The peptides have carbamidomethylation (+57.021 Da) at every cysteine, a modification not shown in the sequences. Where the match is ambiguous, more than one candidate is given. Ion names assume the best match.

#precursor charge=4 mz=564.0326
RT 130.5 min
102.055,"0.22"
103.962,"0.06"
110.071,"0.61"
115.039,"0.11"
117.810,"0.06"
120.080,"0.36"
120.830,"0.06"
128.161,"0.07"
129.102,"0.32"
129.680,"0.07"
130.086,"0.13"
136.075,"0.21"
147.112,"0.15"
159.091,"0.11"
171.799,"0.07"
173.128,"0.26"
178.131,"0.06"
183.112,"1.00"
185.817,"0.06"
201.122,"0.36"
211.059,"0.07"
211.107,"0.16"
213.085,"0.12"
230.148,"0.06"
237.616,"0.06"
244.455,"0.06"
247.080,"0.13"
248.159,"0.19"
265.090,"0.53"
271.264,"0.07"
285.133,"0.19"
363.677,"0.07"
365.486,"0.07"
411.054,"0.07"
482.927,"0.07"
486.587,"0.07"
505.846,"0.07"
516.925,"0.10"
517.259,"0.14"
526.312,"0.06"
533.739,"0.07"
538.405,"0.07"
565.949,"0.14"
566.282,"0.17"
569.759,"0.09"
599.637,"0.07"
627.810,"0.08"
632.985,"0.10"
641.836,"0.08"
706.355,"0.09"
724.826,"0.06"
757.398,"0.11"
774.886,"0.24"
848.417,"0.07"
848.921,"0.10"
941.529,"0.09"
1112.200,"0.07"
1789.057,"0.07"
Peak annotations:
m/z 147.11: y1
m/z 248.16: y2
m/z 757.40: y6
m/z 641.84: y11++
m/z 706.36: y12++
m/z 774.89: y13++
m/z 516.93: y13+++
m/z 848.42: y14++
m/z 565.95: y14+++
m/z 129.10: y1-H2O
m/z 130.09: y1-NH3
m/z 230.15: y2-H2O
m/z 211.11: b2-H2O
m/z 102.06: a1
m/z 201.12: a2
m/z 110.07: immonium H
m/z 120.08: immonium F
m/z 517.26: y13+++ isotope
m/z 566.28: y14+++ isotope
m/z 848.92: y14++ isotope
Matches:
1. EVETVFHEFGHALQHMLTK 90%
Modifications: none; Elemental formula: C102H153N27O29S; Theoretical neutral mass: 2252.1048 Da; Precursor error: -1.6 ppm; Backbone bonds with an ion: 7 of 18; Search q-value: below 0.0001

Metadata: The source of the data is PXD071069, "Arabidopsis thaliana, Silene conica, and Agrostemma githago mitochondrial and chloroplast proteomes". Sample details: organism: Arabidopsis thaliana; strain: Col-0; material: purified chloroplasts from rosette leaves; time: about 9 weeks after sowing; medium: potting mix, short day (10 h light); extract: PreOmics iST lysis, S-trap tryptic digest. enzyme=trypsin. MS2 spectra: HCD, acquired on Q Exactive HF.